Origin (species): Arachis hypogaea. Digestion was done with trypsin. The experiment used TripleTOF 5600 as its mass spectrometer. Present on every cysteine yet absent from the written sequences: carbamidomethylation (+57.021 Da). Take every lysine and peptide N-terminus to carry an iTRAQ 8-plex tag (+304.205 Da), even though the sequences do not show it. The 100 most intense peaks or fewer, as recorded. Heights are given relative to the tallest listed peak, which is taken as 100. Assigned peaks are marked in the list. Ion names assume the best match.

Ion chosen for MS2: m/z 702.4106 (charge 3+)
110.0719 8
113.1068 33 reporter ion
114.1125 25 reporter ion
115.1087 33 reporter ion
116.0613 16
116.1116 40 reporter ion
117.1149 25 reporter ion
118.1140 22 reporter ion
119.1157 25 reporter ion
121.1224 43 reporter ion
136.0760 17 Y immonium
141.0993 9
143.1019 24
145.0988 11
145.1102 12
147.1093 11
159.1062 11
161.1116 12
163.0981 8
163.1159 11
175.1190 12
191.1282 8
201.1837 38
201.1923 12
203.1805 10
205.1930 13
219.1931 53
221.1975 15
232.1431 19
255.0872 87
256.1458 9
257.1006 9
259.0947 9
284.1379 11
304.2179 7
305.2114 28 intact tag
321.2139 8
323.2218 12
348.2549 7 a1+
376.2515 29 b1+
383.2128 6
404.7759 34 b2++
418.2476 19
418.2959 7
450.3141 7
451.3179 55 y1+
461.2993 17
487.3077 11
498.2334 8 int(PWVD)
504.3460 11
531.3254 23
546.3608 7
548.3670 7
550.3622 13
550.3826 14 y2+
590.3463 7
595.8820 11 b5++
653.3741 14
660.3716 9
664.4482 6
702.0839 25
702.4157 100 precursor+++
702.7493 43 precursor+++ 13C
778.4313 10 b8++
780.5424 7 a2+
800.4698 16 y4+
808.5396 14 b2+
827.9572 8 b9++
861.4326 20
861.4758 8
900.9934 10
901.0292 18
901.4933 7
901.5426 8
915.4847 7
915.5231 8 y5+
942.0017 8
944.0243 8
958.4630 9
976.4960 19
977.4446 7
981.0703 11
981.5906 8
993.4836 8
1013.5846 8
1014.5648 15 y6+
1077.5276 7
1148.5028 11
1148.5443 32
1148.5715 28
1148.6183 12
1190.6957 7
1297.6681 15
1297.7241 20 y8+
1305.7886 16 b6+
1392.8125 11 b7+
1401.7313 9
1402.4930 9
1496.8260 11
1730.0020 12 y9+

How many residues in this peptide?
10 residues.

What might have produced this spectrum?
- AKPWVDSYVK (secure, 99%)